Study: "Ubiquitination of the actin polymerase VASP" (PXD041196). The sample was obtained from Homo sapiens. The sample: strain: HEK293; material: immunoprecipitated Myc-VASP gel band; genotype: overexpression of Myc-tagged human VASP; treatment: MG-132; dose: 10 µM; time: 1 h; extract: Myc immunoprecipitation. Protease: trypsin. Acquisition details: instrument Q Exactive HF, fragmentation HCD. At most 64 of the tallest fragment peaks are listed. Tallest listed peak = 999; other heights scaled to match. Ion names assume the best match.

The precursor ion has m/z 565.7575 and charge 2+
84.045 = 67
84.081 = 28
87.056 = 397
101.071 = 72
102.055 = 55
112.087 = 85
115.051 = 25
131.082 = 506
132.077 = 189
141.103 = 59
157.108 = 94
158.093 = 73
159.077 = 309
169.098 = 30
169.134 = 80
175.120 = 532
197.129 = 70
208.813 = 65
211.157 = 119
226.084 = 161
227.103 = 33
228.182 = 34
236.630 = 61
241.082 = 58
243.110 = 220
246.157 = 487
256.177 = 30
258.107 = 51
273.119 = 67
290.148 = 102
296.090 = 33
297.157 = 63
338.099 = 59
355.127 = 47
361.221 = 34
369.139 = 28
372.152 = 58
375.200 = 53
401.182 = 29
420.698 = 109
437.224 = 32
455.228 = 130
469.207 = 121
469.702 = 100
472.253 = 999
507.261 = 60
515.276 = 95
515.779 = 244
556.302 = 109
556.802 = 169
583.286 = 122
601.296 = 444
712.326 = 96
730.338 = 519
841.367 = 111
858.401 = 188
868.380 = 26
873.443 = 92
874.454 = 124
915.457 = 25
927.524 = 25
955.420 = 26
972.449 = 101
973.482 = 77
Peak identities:
Imm-E-H2O: 84.045
Imm-N: 87.056
Imm-Q: 101.071
Imm-E: 102.055
Imm-R-NH3: 112.087
a2: 131.082
y1-H2O: 157.108
y1-NH3: 158.093
b2: 159.077
y1: 175.120
internal-EP: 227.103
internal-NQ: 243.110
y2: 246.157
internal-QE: 258.107
b3: 273.119
internal-NQE: 372.152
y3: 375.200
b4: 401.182
y7-H2O^2: 420.698
y4-NH3: 455.228
y4: 472.253
y5-H2O: 583.286
y5: 601.296
y6-H2O: 712.326
y6: 730.338
y7-NH3: 841.367
y7: 858.401
y8-NH3: 955.420
y8: 972.449
Proposed peptide: SANQEEPEAR - very high, 99%
PTMs: none | Formula: C44H71N15O20 | Calculated mass: 1129.5000 Da | Error: +0.4 ppm | Intensity explained: 69% | Cleavages seen: 8 of 9 | From protein: Vasodilator-stimulated phosphoprotein (VASP, P50552) | Location: 289-298 | Species: Homo sapiens | Observed mass: 1129.500 Da | Peptide ends: one end was not made by the enzyme | Order taken from the database: S1-A2